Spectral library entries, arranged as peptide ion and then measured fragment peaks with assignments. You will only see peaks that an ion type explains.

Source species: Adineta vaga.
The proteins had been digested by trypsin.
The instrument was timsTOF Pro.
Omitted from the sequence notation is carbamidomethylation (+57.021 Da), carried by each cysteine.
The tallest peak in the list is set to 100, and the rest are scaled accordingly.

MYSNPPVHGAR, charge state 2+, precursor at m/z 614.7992
267.116 22 a2+
295.110 6 b2+
303.179 4 y3+
318.684 10 y6++
364.134 7 b3-H2O+
367.209 13 y7++
440.236 14 y4+
459.235 8 y9-NH3++
478.178 9 b4-H2O+
496.187 8 b4+
539.302 8 y5+
606.287 5 parent-NH3++
636.357 61 y6+
716.382 9 y7-NH3+
733.411 100 y7+
847.455 14 y8+
916.476 4 y9-H2O+
934.486 47 y9+
Chance of being right: 99%

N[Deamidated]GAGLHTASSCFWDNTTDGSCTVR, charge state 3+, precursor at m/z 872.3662
535.268 19 y4+
546.744 8 y10-H2O++
555.747 14 y10++
602.758 16 b12++
622.298 7 y5+
679.321 51 y6+
686.789 12 b13-H2O++
695.799 15 b13++
706.301 29 y12++
723.341 13 b8+
753.311 38 b14++
794.348 75 y7+
801.819 7 b15-NH3++
810.327 15 b15++
810.372 13 b9+
851.847 17 b16-H2O++
852.354 23 b16-H2O++ M+1
860.857 53 b16++
861.359 69 b16++ M+1
866.368 43 parent-H2O+++
866.696 100 parent-NH3+++
895.395 86 y8+
911.380 10 b17++
968.889 14 b18++
996.440 31 y9+
1057.435 17 b11+
1110.483 27 y10+
1204.508 27 b12+
1225.508 24 y11+
Chance of being right: 90%